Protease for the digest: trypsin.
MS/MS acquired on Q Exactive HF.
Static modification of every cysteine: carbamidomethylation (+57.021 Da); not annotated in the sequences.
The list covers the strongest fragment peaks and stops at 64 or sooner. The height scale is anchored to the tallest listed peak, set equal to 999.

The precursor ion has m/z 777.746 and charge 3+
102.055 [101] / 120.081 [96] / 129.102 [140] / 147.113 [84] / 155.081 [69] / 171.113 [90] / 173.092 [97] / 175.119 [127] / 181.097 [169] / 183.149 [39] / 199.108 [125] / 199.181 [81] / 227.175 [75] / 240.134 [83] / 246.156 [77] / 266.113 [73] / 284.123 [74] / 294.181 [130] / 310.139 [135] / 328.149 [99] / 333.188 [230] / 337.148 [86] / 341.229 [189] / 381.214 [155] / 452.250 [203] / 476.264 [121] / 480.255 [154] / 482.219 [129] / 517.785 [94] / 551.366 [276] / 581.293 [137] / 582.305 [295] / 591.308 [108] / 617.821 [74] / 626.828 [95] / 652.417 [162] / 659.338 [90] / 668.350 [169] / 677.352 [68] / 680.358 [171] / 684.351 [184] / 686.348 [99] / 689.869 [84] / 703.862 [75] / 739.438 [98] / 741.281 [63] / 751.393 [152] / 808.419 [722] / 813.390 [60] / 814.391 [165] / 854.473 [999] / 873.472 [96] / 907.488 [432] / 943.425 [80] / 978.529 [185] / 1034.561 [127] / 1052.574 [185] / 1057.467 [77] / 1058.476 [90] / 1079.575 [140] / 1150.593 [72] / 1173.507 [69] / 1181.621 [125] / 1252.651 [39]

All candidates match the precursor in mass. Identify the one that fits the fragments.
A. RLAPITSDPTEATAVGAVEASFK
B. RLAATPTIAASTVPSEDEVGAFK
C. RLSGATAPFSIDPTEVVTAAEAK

RLAPITSDPTEATAVGAVEASFK, listed as A. Matched b and y fragment ions: 24 for A, 3 for B and 1 for C.

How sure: secure, 99%
Assigned peaks: imm E = 102.055; imm F = 120.081; y1-H2O = 129.102; y1 = 147.113; int AT-H2O = 155.081; int AV = 171.113; int AT = 173.092; int PT-H2O = 181.097; int PT = 199.108; y2 = 294.181; int PTE-H2O = 310.139; int PTE = 328.149; b3 = 341.229; y3 = 381.214; y4 = 452.250; b9^2+ = 476.264; b10-H2O^2+ = 517.785; b5 = 551.366; y5 = 581.293; b11-H2O^2+ = 582.305; b11^2+ = 591.308; b12-H2O^2+ = 617.821; b12^2+ = 626.828; b6 = 652.417; b13-H2O^2+ = 668.350; b13^2+ = 677.352; y6 = 680.358; b14-H2O^2+ = 703.862; b7 = 739.438; y7 = 751.393; y8 = 808.419; b8 = 854.473; y9 = 907.488; y10 = 978.529; b10-H2O = 1034.561; b10 = 1052.574; y11 = 1079.575; y12 = 1150.593; b11 = 1181.621; b12 = 1252.651